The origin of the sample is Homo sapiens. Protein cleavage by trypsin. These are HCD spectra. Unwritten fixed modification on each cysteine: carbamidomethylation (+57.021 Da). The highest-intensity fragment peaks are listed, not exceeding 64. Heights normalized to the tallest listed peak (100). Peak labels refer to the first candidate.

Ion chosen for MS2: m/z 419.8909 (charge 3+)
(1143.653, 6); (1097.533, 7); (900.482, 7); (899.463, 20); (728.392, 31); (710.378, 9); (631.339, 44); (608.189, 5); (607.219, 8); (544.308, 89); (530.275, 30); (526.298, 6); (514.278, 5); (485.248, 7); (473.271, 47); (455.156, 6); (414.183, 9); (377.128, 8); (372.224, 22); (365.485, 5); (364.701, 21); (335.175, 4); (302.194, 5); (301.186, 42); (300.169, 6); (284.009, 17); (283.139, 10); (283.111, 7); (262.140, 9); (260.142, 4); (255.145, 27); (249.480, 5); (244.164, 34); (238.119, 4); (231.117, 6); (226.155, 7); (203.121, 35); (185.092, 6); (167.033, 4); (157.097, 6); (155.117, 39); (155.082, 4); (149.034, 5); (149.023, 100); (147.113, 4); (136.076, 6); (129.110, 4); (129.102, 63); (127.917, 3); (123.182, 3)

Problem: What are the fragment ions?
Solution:
  544.308 y6
  129.102 y1-H2O
  473.271 y5
  631.339 y7
  301.186 y3
  203.121 a2
  244.164 y2
  728.392 y8
  530.275 b5
  372.224 y4
  364.701 y8^2
  899.463 y10
  710.378 y8-H2O
  226.155 y2-H2O
  157.097 internal PS-CO
  231.117 b2
  526.298 y6-H2O
  185.092 internal PS
  514.278 y11^2
  147.113 y1
  260.142 internal MK
  155.082 internal GP

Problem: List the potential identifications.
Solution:
* VMKGNPSATAGPK (confidence 99%)